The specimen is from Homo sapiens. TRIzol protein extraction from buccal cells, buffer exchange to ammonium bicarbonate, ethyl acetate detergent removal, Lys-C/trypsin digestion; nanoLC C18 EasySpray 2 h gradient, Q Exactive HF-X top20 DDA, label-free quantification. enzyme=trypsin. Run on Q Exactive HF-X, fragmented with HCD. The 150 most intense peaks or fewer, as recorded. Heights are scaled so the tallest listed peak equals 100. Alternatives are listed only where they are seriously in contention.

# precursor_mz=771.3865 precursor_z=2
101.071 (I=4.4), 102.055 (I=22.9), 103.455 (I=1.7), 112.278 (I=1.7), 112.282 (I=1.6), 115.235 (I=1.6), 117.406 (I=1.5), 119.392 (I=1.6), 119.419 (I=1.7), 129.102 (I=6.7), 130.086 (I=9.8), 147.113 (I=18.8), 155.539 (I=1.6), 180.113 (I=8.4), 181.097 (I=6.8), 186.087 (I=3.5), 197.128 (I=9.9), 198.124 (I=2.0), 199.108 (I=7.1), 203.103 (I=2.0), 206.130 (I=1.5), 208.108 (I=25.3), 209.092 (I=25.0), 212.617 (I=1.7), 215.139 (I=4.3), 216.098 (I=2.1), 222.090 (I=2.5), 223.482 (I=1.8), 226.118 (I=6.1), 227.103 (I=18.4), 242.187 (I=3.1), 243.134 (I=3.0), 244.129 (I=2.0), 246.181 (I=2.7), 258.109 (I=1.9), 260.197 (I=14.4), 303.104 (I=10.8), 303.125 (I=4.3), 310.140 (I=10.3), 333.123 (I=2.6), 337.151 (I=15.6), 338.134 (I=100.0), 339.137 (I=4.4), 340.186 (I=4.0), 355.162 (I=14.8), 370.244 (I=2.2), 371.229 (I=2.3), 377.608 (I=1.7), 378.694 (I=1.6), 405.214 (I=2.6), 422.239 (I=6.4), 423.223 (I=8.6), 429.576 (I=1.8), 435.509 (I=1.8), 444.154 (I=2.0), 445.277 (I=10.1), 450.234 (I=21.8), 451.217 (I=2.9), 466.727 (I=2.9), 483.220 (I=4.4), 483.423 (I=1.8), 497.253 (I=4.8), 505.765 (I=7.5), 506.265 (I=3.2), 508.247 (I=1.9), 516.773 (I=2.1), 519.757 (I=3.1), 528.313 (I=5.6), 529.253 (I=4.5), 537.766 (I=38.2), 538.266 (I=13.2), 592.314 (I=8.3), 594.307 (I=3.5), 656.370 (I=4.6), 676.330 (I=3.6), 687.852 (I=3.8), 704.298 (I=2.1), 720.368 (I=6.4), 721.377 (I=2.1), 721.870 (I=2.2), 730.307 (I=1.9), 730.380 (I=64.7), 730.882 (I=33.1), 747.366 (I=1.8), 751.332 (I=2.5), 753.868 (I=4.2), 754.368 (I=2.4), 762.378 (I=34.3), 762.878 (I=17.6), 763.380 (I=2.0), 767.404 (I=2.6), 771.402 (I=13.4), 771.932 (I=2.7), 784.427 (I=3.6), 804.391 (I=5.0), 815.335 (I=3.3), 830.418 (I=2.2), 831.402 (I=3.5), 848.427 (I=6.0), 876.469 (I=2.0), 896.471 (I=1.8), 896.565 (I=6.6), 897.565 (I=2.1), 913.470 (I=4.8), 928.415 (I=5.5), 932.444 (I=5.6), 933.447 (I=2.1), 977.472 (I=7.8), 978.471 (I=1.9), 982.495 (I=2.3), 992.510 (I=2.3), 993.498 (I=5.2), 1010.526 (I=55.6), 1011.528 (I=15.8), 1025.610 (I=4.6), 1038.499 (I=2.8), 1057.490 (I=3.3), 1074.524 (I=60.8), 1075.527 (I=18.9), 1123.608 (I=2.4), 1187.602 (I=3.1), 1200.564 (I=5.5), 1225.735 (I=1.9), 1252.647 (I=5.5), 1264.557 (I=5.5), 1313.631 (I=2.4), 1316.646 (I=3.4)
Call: QPELPEQQM(+15.99)GQLK
Conf.: almost certain, 99%
Elemental formula: C65H108N18O23S
Precursor mass error: +1.9 ppm
Share of listed intensity explained: 70%
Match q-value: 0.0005
Protein match: Involucrin (IVL, P07476)
Position in protein: 302-314
Order taken from the database: Q1-P2, G10-Q11
Peak annotations: 147.113 [y1], 260.197 [y2], 445.277 [y4], 592.314 [y5], 720.368 [y6], 848.427 [y7], 977.472 [y8], 1074.524 [y9], 537.766 [y9++], 1187.602 [y10], 594.307 [y10++], 1316.646 [y11], 226.118 [b2], 355.162 [b3], 129.102 [y1-H2O], 130.086 [y1-NH3], 242.187 [y2-H2O], 370.244 [y3-H2O], 371.229 [y3-NH3], 528.313 [y5-CH4SO], 656.370 [y6-CH4SO], 784.427 [y7-CH4SO], 831.402 [y7-NH3], 913.470 [y8-CH4SO], 1010.526 [y9-CH4SO], 1057.490 [y9-NH3], 505.765 [y9-CH4SO++], 529.253 [y9-NH3++], 1123.608 [y10-CH4SO], 1252.647 [y11-CH4SO], 208.108 [b2-H2O], 209.092 [b2-NH3], 337.151 [b3-H2O], 338.134 [b3-NH3], 450.234 [b4-H2O], 451.217 [b4-NH3], 676.330 [b6-H2O], 804.391 [b7-H2O], 932.444 [b8-H2O], 1264.557 [b11-H2O], 101.071 [a1], 198.124 [a2], 762.378 [precursor-H2O++], 186.087 [internal-GQ], 199.108 [internal-PE-CO], 215.139 [internal-EL-CO], 227.103 [internal-PE], 243.134 [internal-EL], 258.109 [internal-EQ], 333.123 [internal-QM(+15.99)G], 340.186 [internal-PEL], 483.220 [internal-PEQQ], 102.055 [imm E], 339.137 [b3-NH3 isotope], 506.265 [y9-CH4SO++ isotope], 538.266 [y9++ isotope], 721.377 [y6 isotope], 762.878 [precursor-H2O++ isotope], 763.380 [precursor-H2O++ 2nd isotope], 933.447 [b8-H2O isotope], 978.471 [y8 isotope], 1011.528 [y9-CH4SO isotope], 1075.527 [y9 isotope]